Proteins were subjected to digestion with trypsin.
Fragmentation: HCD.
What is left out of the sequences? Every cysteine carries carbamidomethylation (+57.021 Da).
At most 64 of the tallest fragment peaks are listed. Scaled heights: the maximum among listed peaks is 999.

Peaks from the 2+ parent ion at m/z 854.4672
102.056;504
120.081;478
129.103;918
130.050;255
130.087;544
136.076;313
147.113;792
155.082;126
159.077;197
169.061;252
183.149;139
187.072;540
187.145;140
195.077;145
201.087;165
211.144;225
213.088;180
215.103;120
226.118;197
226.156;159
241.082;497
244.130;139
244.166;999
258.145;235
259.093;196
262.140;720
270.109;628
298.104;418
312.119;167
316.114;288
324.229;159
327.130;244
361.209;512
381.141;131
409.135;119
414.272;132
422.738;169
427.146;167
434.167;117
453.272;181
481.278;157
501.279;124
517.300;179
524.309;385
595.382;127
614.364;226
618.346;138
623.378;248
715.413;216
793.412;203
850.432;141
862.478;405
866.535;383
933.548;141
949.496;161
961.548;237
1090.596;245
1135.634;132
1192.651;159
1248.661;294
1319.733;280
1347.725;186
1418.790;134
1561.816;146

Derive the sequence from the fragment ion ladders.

The precursor is at m/z 854.4672, its charge is 2+, and its neutral mass is 1706.920 Da.

The y series goes from the C-terminus, and its starting value is water plus a proton (19.018):
y1 147.113: +128.095 = K
y2 262.140: +115.027 = D
y3 361.209: +99.069 = V
y 517.300: +156.091 = a gap, perhaps R, or G + V
y 618.346: +101.046 = T
MH+ minus the last y ion: 1089.58 = a gap that this step does not resolve

b series read N-terminus first; origin at a proton (1.007):
b 501.279: +500.272 = a gap that this step does not resolve
b 614.364: +113.085 = L/I
b 715.413: +101.049 = T
b 862.478: +147.065 = F
b 961.548: +99.070 = V
b 1090.596: +129.048 = E
b 1248.661: +158.065 = a gap, perhaps A + S, or G + T
b 1347.725: +99.064 = V
b 1561.816: +214.091 = a gap, perhaps D + V
Delta (MH+ - H2O - last b): 128.10 = K

The complement of y 517.300 lies 57.03 from b 1248.661: G

What the steps support is <500.272>LTFVETGVVDK; they leave the rest open. L stands for leucine or isoleucine, which have the same mass.

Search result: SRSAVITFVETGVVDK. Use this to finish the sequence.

Gap 500.272 -> SRSAV (500.271)
The whole peptide comes to 1706.920 Da, against 1706.920 measured.

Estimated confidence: 0.99
Matched peaks:
102.056	E immonium
120.081	F immonium
129.103	y1-H2O
130.087	y1-NH3
147.113	y1
244.130	y2-H2O
258.145	int SAV
262.140	y2
361.209	y3
422.738	b8-H2O^2
481.278	b9^2
501.279	b5
517.300	y5
614.364	b6
618.346	y6
715.413	b7
862.478	b8
933.548	a9
961.548	b9
1090.596	b10
1248.661	b12
1319.733	a13
1347.725	b13
1561.816	b15
Apparently also in the isolation window: EGEEAGPGDPLLEAVPK (2+), giving b2 187.072, y2 244.166, b3 316.114, y4 414.272, y8 866.535, y11 1135.634